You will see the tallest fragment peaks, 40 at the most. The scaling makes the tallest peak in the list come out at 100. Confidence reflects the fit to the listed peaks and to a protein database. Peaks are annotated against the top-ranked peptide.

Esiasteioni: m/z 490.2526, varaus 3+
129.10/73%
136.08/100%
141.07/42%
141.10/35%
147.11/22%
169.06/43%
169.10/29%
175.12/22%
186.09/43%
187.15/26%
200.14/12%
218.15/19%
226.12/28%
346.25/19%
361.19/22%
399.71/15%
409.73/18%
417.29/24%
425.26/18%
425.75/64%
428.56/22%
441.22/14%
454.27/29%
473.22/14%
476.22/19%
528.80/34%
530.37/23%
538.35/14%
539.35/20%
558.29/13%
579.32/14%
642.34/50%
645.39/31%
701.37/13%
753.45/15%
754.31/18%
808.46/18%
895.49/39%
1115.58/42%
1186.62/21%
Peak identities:
y1 +K 147.11
y2 +A 218.15
y3 +K 346.25
y4 +A 417.29
y5 +L 530.37
y6 +D 645.39
y7 +Y 808.46
y8 +S 895.49
y10 +GY 1115.58
y10(2+) 558.29
y11 +A 1186.62
y12(2+) +P 642.34
y12(3+) 428.56
b2 +AN 186.09
y1-H2O 129.10
y2-H2O 200.14
b2-NH3 169.06
internal PA-CO 141.10
internal PA 169.10
internal PAG 226.12
internal PAGYS 476.22
Y immonium 136.08
Matches:
1. ANPAGYSYDLAKAK, 99%
Modified residues: none
Formula: C66H101N17O21
Precursor error: +0.1 ppm
Backbone bonds with an ion: 11 of 13
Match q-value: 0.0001
Source protein: Periplasmic oligopeptide-binding protein (DEACI_1014, A0A8S0WWL1)
Position in protein: 375-388
Neutral mass: 1467.736 Da

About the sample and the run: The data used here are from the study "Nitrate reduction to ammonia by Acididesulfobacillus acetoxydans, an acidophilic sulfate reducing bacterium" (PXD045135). Sample: Acididesulfobacillus acetoxydans. Recorded for this sample: strain: DSM 29876; material: cells; medium: anoxic basal medium with glycerol and yeast extract; time: mid-exponential phase; treatment: sulfate as electron acceptor (20 mM sulfate). For digestion, trypsin was used. Fragment spectra were generated by HCD and measured on Orbitrap Exploris 480.